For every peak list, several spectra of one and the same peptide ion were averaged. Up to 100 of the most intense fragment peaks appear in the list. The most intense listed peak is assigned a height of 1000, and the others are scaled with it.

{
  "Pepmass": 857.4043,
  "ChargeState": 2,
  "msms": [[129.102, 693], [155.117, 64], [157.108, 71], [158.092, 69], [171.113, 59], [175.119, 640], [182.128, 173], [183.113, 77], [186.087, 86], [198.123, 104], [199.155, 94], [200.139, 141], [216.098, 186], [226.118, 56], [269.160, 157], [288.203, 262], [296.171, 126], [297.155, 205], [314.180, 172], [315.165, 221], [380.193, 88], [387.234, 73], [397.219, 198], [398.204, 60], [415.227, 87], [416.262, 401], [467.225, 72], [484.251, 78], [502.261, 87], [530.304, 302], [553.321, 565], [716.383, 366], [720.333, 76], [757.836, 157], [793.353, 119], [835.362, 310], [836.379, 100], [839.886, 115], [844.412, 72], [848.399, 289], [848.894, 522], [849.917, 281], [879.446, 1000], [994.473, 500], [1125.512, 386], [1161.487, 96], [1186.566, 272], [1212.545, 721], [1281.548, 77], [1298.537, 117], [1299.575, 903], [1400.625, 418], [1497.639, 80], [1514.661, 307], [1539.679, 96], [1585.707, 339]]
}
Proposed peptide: KANTSSMDYYHQLR
ID confidence: near certain
PTMs: none
Theoretical neutral mass: 1712.7941 Da
Protein match: Bifunctional aspartokinase/homoserine dehydrogenase 1 (thrA, P00561)
Residues: 580-593
Identified fragments:
- y1-H2O, 157.108
- y1-NH3, 158.092
- y1, 175.119
- b2-H2O, 182.128
- b2-NH3, 183.113
- internal-AN, 186.087
- b2, 200.139
- internal-NT, 216.098
- y2, 288.203
- b3-H2O, 296.171
- b3-NH3, 297.155
- b3, 314.180
- a4, 387.234
- b4-H2O, 397.219
- b4-NH3, 398.204
- b4, 415.227
- y3, 416.262
- b5-H2O, 484.251
- b5, 502.261
- y4, 553.321
- y5, 716.383
- b7, 720.333
- y12²⁺, 757.836
- y13²⁺, 793.353
- b8, 835.362
- b8 iso1, 836.379
- prec-H2O²⁺, 848.399
- prec-NH3²⁺, 848.894
- y6, 879.446
- y7, 994.473
- y8, 1125.512
- b10, 1161.487
- y9, 1212.545
- b11, 1298.537
- y10, 1299.575
- y11, 1400.625
- y12-NH3, 1497.639
- y12, 1514.661
- b13, 1539.679
- y13, 1585.707

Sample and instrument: The sample originates from Escherichia coli. Fragmentation = HCD.